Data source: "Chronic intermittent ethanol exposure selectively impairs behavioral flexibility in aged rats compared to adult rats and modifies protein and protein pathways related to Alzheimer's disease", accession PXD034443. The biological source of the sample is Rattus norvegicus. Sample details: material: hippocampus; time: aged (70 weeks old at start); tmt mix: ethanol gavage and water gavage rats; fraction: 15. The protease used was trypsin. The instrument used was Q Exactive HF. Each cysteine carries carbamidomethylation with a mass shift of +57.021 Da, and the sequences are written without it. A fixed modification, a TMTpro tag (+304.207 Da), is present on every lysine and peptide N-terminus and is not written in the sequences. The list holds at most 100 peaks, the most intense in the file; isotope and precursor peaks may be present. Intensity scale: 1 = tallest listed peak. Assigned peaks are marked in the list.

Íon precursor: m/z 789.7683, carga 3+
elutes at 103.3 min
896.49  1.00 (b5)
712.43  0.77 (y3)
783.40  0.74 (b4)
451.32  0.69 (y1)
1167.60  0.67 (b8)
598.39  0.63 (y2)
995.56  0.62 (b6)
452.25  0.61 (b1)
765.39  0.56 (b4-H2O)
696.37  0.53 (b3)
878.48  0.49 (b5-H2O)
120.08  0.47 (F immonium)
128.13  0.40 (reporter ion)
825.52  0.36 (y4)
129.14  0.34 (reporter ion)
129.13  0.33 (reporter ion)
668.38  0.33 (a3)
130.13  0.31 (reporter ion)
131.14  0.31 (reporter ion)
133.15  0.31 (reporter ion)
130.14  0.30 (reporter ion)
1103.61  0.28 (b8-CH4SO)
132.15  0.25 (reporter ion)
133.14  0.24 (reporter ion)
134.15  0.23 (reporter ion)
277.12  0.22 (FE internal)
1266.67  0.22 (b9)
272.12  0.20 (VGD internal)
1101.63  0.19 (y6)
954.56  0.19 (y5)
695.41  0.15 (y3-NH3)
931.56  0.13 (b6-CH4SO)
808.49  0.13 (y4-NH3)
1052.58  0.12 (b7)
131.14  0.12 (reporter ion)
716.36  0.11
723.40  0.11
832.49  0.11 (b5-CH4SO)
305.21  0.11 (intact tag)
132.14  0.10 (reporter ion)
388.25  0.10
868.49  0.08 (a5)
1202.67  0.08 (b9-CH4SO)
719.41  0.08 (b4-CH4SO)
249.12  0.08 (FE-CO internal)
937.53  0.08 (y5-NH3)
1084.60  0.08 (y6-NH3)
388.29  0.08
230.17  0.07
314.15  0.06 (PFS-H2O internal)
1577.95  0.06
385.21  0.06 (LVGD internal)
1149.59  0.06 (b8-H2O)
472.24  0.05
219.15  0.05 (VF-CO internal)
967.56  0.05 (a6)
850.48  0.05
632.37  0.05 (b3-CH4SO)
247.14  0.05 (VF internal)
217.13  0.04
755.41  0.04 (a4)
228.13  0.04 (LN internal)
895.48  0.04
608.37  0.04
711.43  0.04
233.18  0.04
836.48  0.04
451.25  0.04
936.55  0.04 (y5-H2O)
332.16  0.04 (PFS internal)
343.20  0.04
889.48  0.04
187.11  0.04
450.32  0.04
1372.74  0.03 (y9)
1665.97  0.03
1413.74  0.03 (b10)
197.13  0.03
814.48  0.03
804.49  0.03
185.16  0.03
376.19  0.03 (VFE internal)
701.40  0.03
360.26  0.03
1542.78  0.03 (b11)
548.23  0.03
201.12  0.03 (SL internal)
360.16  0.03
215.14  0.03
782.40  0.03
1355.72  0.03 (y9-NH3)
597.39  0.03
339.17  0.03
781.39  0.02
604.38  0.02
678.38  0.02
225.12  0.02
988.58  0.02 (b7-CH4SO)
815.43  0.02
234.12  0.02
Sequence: M[Oxidation]PFSLVGDVFELNFK
Match confidence: 0.99
Modified residues: oxidation on M1; Chemical formula: C99[13C]14H173N19[15N]4O29S; Monoisotopic mass: 2366.2841 Da; Precursor mass error: -0.4 ppm; Intensity explained: 90%; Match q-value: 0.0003; Species: Rattus norvegicus; Neutral mass: 2366.283 Da; Order taken from the database: P2-F3